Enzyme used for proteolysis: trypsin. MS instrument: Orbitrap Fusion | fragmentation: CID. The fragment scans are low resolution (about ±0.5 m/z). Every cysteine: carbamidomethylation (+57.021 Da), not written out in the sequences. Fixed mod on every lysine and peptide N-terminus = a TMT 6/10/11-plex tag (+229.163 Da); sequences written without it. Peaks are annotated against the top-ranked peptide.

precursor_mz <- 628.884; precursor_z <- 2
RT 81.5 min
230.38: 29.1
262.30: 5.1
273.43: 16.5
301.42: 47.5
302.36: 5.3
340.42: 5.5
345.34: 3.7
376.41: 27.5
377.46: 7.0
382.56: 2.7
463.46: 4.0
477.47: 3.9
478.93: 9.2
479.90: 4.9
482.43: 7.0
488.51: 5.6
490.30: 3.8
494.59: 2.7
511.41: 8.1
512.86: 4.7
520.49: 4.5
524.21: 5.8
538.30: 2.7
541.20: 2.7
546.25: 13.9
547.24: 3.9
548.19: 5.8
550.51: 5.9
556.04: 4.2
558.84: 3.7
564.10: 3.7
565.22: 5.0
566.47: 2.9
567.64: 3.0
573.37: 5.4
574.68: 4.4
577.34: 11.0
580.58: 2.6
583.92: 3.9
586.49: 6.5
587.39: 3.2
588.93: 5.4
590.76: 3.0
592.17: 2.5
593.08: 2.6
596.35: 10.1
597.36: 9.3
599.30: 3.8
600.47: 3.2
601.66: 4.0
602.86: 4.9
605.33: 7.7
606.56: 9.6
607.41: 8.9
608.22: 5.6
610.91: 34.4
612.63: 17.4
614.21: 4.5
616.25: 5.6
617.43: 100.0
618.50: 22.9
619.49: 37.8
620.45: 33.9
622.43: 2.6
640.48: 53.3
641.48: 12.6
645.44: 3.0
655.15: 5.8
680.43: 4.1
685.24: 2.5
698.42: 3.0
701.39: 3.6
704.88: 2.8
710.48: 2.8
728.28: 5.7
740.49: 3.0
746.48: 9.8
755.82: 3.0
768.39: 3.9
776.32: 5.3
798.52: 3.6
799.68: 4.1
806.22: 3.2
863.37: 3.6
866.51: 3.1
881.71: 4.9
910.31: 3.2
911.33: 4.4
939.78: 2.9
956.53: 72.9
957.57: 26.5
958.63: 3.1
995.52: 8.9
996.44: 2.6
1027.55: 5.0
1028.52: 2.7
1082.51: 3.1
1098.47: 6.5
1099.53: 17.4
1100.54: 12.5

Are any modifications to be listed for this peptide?
No reportable modification.

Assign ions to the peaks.
376.41 y1 +K; 463.46 y2 +S; 520.49 y3 +G; 617.43 y4 +P; 746.48 y5 +E; 956.53 y7 +PL; 478.93 y7^2+; 301.42 b1 +A; 511.41 b3 +PL; 640.48 b4 +E; 622.43 b4-H2O; 619.49 parent-H2O^2+; 377.46 y1 isotope; 618.50 y4 isotope; 641.48 b4 isotope; 957.57 y7 isotope

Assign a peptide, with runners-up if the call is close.
APLEPGSK
Reliability: 0.98

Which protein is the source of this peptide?
Vasorin (Vasn, Q9CZT5), residues 629 to 636.

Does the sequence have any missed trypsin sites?
No.

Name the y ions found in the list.
y1, y2, y3, y4, y5 and y7.

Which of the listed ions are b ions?
b1, b3 and b4.